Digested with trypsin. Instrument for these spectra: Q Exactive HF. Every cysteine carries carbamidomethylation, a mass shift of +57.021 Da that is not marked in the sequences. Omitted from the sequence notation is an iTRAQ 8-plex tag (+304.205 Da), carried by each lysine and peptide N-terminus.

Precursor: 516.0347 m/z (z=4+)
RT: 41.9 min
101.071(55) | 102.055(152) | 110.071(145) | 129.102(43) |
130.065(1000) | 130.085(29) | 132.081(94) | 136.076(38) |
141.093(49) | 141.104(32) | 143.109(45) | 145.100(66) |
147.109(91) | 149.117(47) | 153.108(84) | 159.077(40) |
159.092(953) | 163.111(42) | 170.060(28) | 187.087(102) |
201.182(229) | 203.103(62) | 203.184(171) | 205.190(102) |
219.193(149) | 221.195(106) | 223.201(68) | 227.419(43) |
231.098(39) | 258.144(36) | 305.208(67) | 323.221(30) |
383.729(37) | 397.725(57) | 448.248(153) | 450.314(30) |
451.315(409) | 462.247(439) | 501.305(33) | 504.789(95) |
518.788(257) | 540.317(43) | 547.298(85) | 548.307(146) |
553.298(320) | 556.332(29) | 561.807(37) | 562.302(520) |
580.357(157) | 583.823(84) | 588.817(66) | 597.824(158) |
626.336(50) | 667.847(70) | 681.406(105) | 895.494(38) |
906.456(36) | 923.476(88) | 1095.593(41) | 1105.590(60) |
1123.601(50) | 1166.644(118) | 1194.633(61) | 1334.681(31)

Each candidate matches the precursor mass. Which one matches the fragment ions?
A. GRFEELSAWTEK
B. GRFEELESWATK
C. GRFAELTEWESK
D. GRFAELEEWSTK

Best fit: A
The b and y ions that match come to 11 for A, 5 for B, 2 for C and 1 for D.

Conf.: 0.99
What each peak is: 451.315 [y1], 580.357 [y2], 681.406 [y3], 397.725 [b4++], 923.476 [b5], 462.247 [b5++], 518.788 [b6++], 1123.601 [b7], 562.302 [b7++], 1194.633 [b8], 597.824 [b8++], 501.305 [b2-NH3], 906.456 [b5-NH3], 1105.590 [b7-H2O], 553.298 [b7-H2O++], 588.817 [b8-H2O++], 895.494 [a5], 1166.644 [a8], 159.077 [SA internal], 203.103 [TE-CO internal], 231.098 [TE internal], 102.055 [E immonium], 159.092 [W immonium]